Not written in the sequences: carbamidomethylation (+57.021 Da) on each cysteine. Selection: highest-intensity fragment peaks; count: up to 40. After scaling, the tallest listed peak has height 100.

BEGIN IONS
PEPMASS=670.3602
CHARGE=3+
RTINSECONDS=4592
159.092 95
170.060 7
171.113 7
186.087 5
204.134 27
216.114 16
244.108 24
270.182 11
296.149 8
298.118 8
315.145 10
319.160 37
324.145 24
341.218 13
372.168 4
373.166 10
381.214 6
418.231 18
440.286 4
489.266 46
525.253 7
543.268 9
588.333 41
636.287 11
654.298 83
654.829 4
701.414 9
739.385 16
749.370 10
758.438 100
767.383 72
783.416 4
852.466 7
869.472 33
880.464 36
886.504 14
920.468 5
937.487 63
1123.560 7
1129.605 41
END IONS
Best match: HWTTQILGWQGLVAVDGK
Certainty: 0.99
Mods: none; Elemental formula: C93H141N25O25; Mass error: +2.8 ppm; Intensity explained: 94%; Bond coverage: 13 of 17; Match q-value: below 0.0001; From protein: Glutaminase GtaA (SMACR_06286, A0A8S8ZZ04); Position in protein: 61-78; Observed mass: 2008.059 Da; Order not fixed by the main ion series: H1-W2, T3-Q5, G17-K18
Ions assigned: {"159.092": "Imm-W", "171.113": "internal LG", "186.087": "internal QG", "204.134": "y2", "216.114": "internal GW-CO", "244.108": "internal GW", "270.182": "internal GLV", "296.149": "a2", "315.145": "internal WQ", "319.160": "y3", "324.145": "b2", "341.218": "internal GLVA", "372.168": "internal GWQ", "418.231": "y4", "489.266": "y5", "588.333": "y6", "636.287": "b5-H2O", "654.298": "b5", "654.829": "b11++", "701.414": "y7", "739.385": "a6", "749.370": "b6-H2O", "758.438": "y8", "767.383": "b6", "852.466": "a7", "869.472": "y9-NH3", "880.464": "b7", "886.504": "y9", "920.468": "b8-NH3", "937.487": "b8", "1123.560": "b9", "1129.605": "y11"}

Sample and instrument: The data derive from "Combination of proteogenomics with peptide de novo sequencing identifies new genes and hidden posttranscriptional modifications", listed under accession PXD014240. Sample origin: Sordaria macrospora. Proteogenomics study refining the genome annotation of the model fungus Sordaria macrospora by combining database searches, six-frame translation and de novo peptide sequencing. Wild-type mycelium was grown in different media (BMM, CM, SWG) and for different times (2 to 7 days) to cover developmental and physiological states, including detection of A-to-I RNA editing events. Sample conditions: strain: R19027 (wild type); genotype: wild type; genome: PRJNA391581; material: mycelium; time: 7 days; medium: BMM liquid medium; method: trypsin digestion, pH 8. enzyme=trypsin.